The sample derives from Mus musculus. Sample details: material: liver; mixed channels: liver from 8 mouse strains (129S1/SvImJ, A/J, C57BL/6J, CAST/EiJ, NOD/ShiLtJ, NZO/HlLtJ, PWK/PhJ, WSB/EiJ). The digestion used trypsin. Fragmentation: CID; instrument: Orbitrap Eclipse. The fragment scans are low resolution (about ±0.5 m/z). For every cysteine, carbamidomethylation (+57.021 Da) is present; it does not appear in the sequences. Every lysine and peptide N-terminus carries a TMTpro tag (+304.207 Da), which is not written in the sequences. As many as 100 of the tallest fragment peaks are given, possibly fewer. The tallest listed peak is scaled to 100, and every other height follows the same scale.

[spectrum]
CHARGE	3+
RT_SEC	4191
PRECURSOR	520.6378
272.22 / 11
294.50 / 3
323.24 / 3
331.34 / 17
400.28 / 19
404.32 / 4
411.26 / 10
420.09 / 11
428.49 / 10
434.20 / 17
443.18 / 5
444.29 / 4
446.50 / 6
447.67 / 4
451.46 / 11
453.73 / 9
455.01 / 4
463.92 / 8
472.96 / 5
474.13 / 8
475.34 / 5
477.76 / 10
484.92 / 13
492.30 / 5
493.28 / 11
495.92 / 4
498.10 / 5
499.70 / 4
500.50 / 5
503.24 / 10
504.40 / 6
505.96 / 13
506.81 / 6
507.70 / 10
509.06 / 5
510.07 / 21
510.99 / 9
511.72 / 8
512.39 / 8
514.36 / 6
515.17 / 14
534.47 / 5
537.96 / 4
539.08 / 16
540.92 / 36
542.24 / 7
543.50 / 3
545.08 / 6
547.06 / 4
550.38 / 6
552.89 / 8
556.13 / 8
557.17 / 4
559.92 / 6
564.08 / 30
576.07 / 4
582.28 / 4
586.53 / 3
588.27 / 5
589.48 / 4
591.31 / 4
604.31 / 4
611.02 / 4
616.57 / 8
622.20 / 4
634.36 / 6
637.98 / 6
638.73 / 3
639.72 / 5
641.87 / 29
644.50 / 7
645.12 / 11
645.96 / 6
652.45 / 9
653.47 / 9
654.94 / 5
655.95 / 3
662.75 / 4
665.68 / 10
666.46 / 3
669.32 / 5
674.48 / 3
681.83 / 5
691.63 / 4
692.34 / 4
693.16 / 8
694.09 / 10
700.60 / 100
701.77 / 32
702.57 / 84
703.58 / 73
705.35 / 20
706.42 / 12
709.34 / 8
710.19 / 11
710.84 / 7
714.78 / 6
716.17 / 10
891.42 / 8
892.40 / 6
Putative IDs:
- ELSAWIQRPR: firm
Modified residues: only the fixed ones
Formula: C64[13C]7H115N19[15N]2O18
Calculated monoisotopic mass: 1558.8905 Da
Bonds covered: 7 of 9
Protein match: Hydroxyproline dehydrogenase (Prodh2, Q8VCZ9)
Protein positions: 172-181
Protein's organism: Mus musculus
Ions assigned: 564.08 y9^2, 705.35 b4, 434.20 b1, 706.42 b4 iso1, 272.22 y2, 645.12 b8^2, 428.49 y6^2, 507.70 y8^2, 411.26 y3-NH3, 556.13 y4, 891.42 b5, 634.36 b3, 892.40 b5 iso1, 669.32 y5